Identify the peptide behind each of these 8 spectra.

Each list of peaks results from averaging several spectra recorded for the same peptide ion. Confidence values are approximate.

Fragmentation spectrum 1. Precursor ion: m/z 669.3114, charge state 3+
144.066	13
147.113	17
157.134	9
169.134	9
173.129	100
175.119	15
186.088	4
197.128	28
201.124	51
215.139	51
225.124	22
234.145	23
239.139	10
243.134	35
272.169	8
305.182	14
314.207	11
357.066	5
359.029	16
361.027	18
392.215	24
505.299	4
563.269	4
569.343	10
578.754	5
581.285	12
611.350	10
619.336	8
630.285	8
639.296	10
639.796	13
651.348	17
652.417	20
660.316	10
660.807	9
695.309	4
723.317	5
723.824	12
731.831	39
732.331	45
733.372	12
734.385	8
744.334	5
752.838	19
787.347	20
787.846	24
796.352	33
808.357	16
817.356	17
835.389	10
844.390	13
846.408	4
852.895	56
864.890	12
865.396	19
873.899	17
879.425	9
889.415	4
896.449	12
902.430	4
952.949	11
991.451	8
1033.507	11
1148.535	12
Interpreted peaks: y1 (147.113), y2 (234.145), y4 (392.215), y5 (505.299), y14-NH3^2+ (744.334), y14^2+ (752.838), y15-H2O^2+ (787.347), y15-NH3^2+ (787.846), y15^2+ (796.352), y16-NH3^2+ (844.390), y16^2+ (852.895), y18^2+ (952.949)
Call: TAELSTDEEEGTHTLTGSK, 90%
Share of listed intensity explained: 23%
Protein: Intron Large complex component GCFC2 (Gcfc2, Q8BKT3)

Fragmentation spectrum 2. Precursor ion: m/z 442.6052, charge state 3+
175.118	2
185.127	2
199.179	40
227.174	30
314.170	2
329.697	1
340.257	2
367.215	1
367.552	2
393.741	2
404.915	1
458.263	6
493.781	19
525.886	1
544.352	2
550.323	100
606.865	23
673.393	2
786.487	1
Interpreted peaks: y1 (175.118), int LA (185.127), a2 (199.179), b2 (227.174), int LAE (314.170), b3 (340.257), y9^3+ (367.215), y6^2+ (393.741), y10^3+ (404.915), y7^2+ (458.263), y8^2+ (493.781), y9^2+ (550.323), y10^2+ (606.865), y5 (673.393), y6 (786.487)
Call: LLLAELARRDR, 99%
Share of listed intensity explained: 98%
Protein: ATP-binding cassette sub-family G member 5 (Abcg5, Q99PE8)

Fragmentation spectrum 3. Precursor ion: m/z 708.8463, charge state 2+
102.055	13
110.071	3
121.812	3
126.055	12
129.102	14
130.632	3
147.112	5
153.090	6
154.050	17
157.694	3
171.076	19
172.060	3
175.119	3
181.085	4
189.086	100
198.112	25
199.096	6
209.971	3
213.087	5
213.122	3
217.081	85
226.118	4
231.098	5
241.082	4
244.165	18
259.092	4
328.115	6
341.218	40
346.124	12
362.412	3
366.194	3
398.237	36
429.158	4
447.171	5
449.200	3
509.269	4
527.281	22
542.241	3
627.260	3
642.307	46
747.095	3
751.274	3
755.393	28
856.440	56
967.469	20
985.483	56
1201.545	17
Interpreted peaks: immonium E (102.055), y1-H2O (129.102), y1 (147.112), int SE-CO (189.086), int ET-H2O (213.087), int SE (217.081), int ET (231.098), int EE-H2O (241.082), y2 (244.165), int EE (259.092), int SEE-H2O (328.115), y3 (341.218), int SEE (346.124), y4 (398.237), int SEET (447.171), y5-H2O (509.269), y5 (527.281), y6 (642.307), y7 (755.393), y8 (856.440), y9-H2O (967.469), y9 (985.483), y11 (1201.545)
Call: SKSEETLDEGPPK, 99%
Share of listed intensity explained: 81%
Protein: Peptidyl-prolyl cis-trans isomerase FKBP3 (Fkbp3, Q62446)

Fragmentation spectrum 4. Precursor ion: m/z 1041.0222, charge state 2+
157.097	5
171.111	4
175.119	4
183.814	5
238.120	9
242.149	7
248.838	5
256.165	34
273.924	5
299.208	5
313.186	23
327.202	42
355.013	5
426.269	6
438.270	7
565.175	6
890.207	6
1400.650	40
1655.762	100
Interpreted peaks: int AV (171.111), y1 (175.119), b3 (256.165), a4 (299.208), b4 (327.202), b5 (426.269), y11 (1400.650), y14 (1655.762)
Call: AAIAVPSAPYDITC(+57.02)LESFR, 90%
Share of listed intensity explained: 74%

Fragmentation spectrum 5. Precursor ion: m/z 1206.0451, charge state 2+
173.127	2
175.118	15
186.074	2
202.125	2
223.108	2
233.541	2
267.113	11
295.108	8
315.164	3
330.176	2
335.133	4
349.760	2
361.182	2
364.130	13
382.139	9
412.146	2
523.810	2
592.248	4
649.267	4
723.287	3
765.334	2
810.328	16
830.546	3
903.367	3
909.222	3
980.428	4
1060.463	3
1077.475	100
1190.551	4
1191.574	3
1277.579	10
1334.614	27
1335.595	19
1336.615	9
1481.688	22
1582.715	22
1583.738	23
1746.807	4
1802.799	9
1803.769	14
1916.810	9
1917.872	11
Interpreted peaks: y1 (175.118), a2 (267.113), b2 (295.108), int SIN (315.164), int NGY (335.133), y3 (361.182), b3-H2O (364.130), b3 (382.139), y5 (592.248), b6-NH3 (649.267), y6 (723.287), y7 (810.328), y9 (980.428), b9-NH3 (1060.463), b9 (1077.475), y11 (1190.551), y11 isotope (1191.574), y12 (1277.579), b12 (1334.614), y14 (1481.688), y15 (1582.715), b15-H2O (1583.738), y17 (1802.799), y18 (1916.810)
Call: MYSINGYTFGSLPGLSMC(+57.02)AADR, 99%
Share of listed intensity explained: 80%
Protein: Ceruloplasmin (Cp, Q61147)

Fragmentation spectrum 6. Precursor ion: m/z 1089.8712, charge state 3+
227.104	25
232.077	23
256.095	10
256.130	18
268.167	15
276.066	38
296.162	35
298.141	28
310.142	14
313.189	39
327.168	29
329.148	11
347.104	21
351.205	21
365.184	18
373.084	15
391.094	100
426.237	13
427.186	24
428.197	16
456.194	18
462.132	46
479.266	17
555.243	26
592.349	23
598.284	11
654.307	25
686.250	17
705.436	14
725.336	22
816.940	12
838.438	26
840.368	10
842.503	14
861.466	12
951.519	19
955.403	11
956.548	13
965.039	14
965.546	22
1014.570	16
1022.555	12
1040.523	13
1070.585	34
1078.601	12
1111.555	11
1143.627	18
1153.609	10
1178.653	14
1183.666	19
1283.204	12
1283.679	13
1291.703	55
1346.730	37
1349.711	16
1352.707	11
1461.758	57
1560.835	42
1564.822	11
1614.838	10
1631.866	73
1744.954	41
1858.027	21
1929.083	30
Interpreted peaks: int PE (227.104), int AC(+57.02) (232.077), a3 (268.167), int C(+57.02)D (276.066), b3 (296.162), int PEA (298.141), int AEQ (329.148), int AC(+57.02)D (347.104), y3 (351.205), int C(+57.02)DD (391.094), int PEAE (427.186), a4 (428.197), b4 (456.194), int AC(+57.02)DD (462.132), y4 (479.266), int PEAEQ (555.243), y5 (592.349), int PEAEQV (654.307), b6 (686.250), y6 (705.436), y7 (842.503), y8 (956.548), y17^2+ (965.039), y17^2+ isotope (965.546), y18^2+ (1014.570), y9 (1070.585), y19^2+ (1078.601), y21^2+ (1178.653), y10 (1183.666), y23^2+ (1291.703), y11 (1346.730), y12 (1461.758), y13 (1560.835), y14-NH3 (1614.838), y14 (1631.866), y15 (1744.954), y16 (1858.027), y17 (1929.083)
Call: E(-18.01)LAC(+57.02)DDPEAEQVALLAVDYLNNHLLQGFK, 99%
Share of listed intensity explained: 72%
Protein: Alpha-2-HS-glycoprotein (Ahsg, P29699)

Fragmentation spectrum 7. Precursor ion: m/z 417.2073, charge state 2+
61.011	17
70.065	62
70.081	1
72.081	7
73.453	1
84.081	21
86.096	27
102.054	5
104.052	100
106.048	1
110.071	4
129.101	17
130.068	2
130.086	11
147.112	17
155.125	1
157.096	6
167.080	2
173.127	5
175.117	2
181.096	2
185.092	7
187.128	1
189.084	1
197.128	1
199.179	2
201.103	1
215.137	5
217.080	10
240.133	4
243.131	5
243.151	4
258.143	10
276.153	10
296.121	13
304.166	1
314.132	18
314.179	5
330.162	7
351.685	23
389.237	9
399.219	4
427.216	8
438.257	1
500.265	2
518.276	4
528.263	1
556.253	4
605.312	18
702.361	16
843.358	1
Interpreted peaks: immonium P (70.065), immonium K-NH3 (84.081), immonium L/I (86.096), immonium E (102.054), immonium M (104.052), y1-H2O (129.101), y1-NH3 (130.086), y1 (147.112), int PS-CO (157.096), int PS-H2O (167.080), int PS (185.092), int SE-CO (189.084), a2 (201.103), int EL-CO (215.137), int SE (217.080), int EL (243.131), y2-H2O (258.143), y2 (276.153), int PSE-H2O (296.121), int PSE (314.132), int SEL (330.162), y6^2+ (351.685), y3 (389.237), int PSEL (427.216), y4-H2O (500.265), y4 (518.276), int PSELE (556.253), y5 (605.312), y6 (702.361)
Call: MPSELEK, 99%
Share of listed intensity explained: 86%
Protein: Protein S100-A8 (S100a8, P27005)

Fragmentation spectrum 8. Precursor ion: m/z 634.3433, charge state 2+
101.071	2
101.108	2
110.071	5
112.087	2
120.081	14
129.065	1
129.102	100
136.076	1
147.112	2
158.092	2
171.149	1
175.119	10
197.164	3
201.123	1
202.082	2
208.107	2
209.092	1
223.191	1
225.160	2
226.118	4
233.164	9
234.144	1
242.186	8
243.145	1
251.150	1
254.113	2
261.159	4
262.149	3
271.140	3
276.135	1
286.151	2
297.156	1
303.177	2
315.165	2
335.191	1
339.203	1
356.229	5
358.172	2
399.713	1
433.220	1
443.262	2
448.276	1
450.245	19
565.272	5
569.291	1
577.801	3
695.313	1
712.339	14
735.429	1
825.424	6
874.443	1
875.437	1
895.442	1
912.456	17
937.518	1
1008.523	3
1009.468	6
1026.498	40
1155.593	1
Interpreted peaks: immonium Q (101.071), immonium K (101.108), immonium R-NH3 (112.087), immonium F (120.081), y1-NH3 (158.092), y1 (175.119), int SL (201.123), int NS (202.082), b2-NH3 (225.160), int LF-CO (233.164), b2 (242.186), int KN (243.145), int LF (261.159), int FQ (276.135), y2-NH3 (286.151), int NSL-H2O (297.156), y2 (303.177), int NSL (315.165), b3-NH3 (339.203), b3 (356.229), y3-NH3 (433.220), b4 (443.262), y3 (450.245), y4 (565.272), y9-NH3^2+ (569.291), y9^2+ (577.801), y5-NH3 (695.313), y5 (712.339), y6 (825.424), y7 (912.456), y8-NH3 (1009.468), y8 (1026.498)
Call: LKNSLFDFQR, 99%
Share of listed intensity explained: 57%
Protein: Fibrinogen alpha chain (Fga, E9PV24)

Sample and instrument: Sample source (organism): Mus musculus. The data were collected using HCD fragmentation.